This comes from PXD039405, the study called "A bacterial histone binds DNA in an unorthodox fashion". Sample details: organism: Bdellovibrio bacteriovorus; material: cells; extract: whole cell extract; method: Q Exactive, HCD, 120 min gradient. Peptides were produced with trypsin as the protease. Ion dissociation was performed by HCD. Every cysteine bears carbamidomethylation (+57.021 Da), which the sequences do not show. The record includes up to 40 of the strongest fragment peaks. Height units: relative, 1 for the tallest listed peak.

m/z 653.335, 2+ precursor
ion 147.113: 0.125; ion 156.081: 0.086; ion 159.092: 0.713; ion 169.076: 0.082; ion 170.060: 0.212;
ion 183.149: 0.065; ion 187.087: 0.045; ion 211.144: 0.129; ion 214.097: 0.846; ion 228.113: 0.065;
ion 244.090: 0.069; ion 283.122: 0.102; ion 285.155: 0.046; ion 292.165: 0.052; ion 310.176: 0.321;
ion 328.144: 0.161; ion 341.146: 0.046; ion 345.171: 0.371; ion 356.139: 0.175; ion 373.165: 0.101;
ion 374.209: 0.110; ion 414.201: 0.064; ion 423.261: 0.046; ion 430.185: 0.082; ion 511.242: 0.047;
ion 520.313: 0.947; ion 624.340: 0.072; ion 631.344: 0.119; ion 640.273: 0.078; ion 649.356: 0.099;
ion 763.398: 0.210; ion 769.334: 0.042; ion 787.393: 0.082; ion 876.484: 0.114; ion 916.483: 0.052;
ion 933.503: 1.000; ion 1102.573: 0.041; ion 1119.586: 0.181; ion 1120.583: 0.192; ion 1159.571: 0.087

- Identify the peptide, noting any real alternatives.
  WWGLNEPLYK
Estimated confidence: 99%

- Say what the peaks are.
  147.11 y1 | 310.18 y2 | 423.26 y3 | 520.31 y4 | 649.36 y5 | 763.40 y6 | 876.48 y7 | 933.50 y8 | 1119.59 y9 | 373.17 b2 | 430.19 b3 | 292.17 y2-H2O | 631.34 y5-H2O | 916.48 y8-NH3 | 769.33 b6-NH3 | 345.17 a2 | 183.15 internal PL-CO | 211.14 internal PL | 285.16 internal GLN | 341.15 internal NEP | 374.21 internal PLY | 414.20 internal GLNE | 159.09 immonium W | 1120.58 y9+i

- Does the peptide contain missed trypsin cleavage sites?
  Zero.

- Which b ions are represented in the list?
  b2 and b3.

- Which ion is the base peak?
  m/z 933.503 is assigned as y8, that is, the last 8 residues (GLNEPLYK), charge 1+.

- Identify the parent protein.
  Peptide ABC transporter substrate-binding protein (B9G79_16565, A0A1Z3NDN3, Bdellovibrio bacteriovorus), residues 161 to 170.